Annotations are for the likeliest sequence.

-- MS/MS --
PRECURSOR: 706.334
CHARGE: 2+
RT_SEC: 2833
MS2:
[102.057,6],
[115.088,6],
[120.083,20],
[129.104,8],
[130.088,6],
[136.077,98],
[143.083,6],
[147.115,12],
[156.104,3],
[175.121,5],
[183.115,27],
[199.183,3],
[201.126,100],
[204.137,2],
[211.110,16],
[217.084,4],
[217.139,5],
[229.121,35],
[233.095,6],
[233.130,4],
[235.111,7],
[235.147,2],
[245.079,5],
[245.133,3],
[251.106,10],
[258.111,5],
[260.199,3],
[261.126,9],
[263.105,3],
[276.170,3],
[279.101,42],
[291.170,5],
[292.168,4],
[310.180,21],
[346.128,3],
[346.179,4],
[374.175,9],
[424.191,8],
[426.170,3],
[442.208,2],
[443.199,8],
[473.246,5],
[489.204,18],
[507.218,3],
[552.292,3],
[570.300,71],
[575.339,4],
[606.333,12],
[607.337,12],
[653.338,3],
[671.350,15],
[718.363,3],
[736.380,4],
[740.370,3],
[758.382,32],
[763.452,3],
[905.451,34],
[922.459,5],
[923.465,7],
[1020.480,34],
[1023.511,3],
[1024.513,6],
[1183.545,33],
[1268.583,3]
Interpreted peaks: y1 147.115; y2 310.180; y3 473.246; y4 570.300; y5 671.350; y6 758.382; y7 905.451; y8 1020.480; y9 1183.545; b2 229.121; b4 507.218; y1-H2O 129.104; y1-NH3 130.088; y2-H2O 292.168; y4-H2O 552.292; y5-H2O 653.338; y6-H2O 740.370; b2-H2O 211.110; b3-H2O 374.175; b4-H2O 489.204; a1 102.057; a2 201.126; internal-PY-CO 233.130; internal-FS 235.111; internal-YD-CO 251.106; internal-PY 261.126; internal-DF 263.105; internal-YD 279.101; internal-PYY 424.191; internal-YDF 426.170; imm(F) 120.083; imm(Y) 136.077
Peptide call: EVYDFSTPYYK
Confidence: confident
Other contenders: none in contention
PTMs: none | Cleavages seen: 9 of 10 | Measured neutral mass: 1410.653 Da

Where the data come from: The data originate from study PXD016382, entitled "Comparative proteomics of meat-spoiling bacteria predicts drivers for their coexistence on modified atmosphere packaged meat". Recorded for this sample: material: bacterial cells; medium: meat simulation medium; time: exponential growth phase. Digestion: trypsin. Tandem mass spectra were obtained on Q Exactive HF-X by means of HCD fragmentation.